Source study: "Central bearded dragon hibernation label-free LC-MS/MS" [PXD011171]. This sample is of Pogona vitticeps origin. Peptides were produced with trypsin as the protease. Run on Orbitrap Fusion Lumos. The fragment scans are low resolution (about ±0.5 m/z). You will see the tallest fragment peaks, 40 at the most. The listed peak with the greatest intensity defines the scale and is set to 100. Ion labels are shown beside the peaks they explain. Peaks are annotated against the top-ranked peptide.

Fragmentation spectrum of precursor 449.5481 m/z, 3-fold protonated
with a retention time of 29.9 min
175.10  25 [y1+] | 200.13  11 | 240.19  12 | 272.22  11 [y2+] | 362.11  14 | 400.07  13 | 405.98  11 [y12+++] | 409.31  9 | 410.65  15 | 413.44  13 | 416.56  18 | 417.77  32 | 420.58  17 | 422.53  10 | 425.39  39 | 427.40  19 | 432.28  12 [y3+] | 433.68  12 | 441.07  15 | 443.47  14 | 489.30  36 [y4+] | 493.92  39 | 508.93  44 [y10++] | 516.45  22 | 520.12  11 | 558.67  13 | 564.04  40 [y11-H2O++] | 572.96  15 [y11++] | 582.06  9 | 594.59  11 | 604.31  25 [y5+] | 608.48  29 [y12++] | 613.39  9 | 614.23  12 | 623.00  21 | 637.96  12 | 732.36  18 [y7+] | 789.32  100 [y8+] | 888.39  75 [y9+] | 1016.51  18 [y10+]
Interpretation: MAQKVGGADGC[Carbamidomethyl]PR
Conf.: confident
Formula: C53H91N19O18S2; Precursor mass error: -0.5 ppm; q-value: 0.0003; Protein: Cysteine and glycine-rich protein 1 (CSRP1, A0A6J0STL3); Taxon: Pogona vitticeps